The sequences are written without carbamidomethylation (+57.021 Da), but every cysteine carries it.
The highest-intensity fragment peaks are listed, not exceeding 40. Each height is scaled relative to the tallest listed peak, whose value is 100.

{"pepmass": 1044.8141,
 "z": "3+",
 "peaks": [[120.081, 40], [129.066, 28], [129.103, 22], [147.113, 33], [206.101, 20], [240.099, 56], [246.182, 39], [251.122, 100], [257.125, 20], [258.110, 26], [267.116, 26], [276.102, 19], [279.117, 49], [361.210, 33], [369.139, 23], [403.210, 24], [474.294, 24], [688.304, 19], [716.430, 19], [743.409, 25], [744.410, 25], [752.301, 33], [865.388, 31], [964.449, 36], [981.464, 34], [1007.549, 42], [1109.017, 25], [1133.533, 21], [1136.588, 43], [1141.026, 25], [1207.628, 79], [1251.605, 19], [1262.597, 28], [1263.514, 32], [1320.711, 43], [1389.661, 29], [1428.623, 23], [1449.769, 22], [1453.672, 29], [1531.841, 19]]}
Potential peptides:
  EQEMTEM(+31.99)RDVM(+15.99)QQQLAEYQELLDVK | unlikely, 20%
  EQEM(+31.99)TEMRDVM(+15.99)QQQLAEYQELLDVK | unlikely, 15%
Same sequence; the site is what is uncertain.
Marked peaks for the first candidate: 147.113 [y1]; 246.182 [y2]; 361.210 [y3]; 474.294 [y4]; 1007.549 [y8]; 1136.588 [y9]; 1207.628 [y10]; 1320.711 [y11]; 258.110 [b2]; 129.103 [y1-H2O]; 240.099 [b2-H2O]; 369.139 [b3-H2O]; 1263.514 [b10-H2O]

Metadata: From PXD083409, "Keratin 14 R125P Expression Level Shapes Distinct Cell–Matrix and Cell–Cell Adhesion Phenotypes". The sample was sourced from Homo sapiens. Sample details: material: integrin adhesion complexes from keratinocytes; time: 72 h culture; extract: DTBP-crosslinked integrin adhesion complex isolation, in-gel trypsin digestion. The protein sample was treated with trypsin for digestion. Spectrometer: Q Exactive HF.